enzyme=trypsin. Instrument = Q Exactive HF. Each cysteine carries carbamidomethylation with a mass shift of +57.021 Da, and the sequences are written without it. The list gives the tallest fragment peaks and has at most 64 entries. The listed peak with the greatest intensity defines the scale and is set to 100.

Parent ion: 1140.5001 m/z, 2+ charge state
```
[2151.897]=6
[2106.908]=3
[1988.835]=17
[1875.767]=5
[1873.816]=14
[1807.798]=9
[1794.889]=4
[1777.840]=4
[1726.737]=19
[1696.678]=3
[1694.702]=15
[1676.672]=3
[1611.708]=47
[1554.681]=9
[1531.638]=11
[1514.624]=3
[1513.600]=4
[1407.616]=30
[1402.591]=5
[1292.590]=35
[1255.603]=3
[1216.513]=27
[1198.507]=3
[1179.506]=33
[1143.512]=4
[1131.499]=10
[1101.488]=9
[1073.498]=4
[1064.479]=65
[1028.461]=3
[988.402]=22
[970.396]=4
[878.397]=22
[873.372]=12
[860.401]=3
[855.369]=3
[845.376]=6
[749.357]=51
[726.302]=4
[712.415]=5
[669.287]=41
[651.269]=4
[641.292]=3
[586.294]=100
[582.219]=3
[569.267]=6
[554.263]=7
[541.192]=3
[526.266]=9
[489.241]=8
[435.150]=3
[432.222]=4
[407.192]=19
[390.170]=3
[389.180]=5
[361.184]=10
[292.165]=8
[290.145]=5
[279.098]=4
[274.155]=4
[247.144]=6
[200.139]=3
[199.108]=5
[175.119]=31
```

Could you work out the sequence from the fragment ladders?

The precursor, m/z 1140.5001 with charge state 2+, has neutral mass 2278.986 Da.

With water plus a proton (19.018) as the starting point, the y ladder from the C-terminus reads:
y1 175.119: +156.101 = R
y2 290.145: +115.026 = D
y3 361.184: +71.039 = A
y4 432.222: +71.038 = A
y5 489.241: +57.019 = G
y6 586.294: +97.053 = P
y7 749.357: +163.063 = Y
y8 878.397: +129.040 = E
y9 1064.479: +186.082 = W
y10 1179.506: +115.027 = D
y11 1292.590: +113.084 = L/I
y12 1407.616: +115.026 = D
y13 1554.681: +147.065 = F
y14 1611.708: +57.027 = G
y15 1726.737: +115.029 = D
y16 1873.816: +147.079 = F
y17 1988.835: +115.019 = D
y18 2151.897: +163.062 = Y
Step from the last y ion to MH+: 128.10 = K

b series from the N-terminal end, starting value H+ (1.007):
b2 292.165: +291.158 = a gap, perhaps K + Y
b3 407.192: +115.027 = D
b4 554.263: +147.071 = F
b5 669.287: +115.024 = D
b7 873.372: +204.085 = a gap, perhaps F + G
b8 988.402: +115.030 = D
b9 1101.488: +113.086 = L/I
b10 1216.513: +115.025 = D
b11 1402.591: +186.078 = W
b12 1531.638: +129.047 = E
b13 1694.702: +163.064 = Y

Matched peptide: KYDFDGFDLDWEYPGAADR. Calculated mass: 2278.981 Da. Telling L from I takes more than these masses.

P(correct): 0.99
Marked peaks:
175.12  y1
274.16  b2-H2O
279.10  int(YD)
290.15  y2
292.17  b2
361.18  y3
389.18  b3-H2O
390.17  b3-NH3
407.19  b3
432.22  y4
435.15  int(DFDG)
489.24  y5
526.27  a4
541.19  int(YDFD)
554.26  b4
569.27  y6-NH3
586.29  y6
641.29  a5
669.29  b5
749.36  y7
855.37  b7-H2O
873.37  b7
878.40  y8
970.40  b8-H2O
988.40  b8
1064.48  y9
1073.50  a9
1101.49  b9
1131.50  precursor-H2O^2
1179.51  y10
1198.51  b10-H2O
1216.51  b10
1292.59  y11
1402.59  b11
1407.62  y12
1514.62  b12-NH3
1531.64  b12
1554.68  y13
1611.71  y14
1694.70  b13
1726.74  y15
1873.82  y16
1988.84  y17
2151.90  y18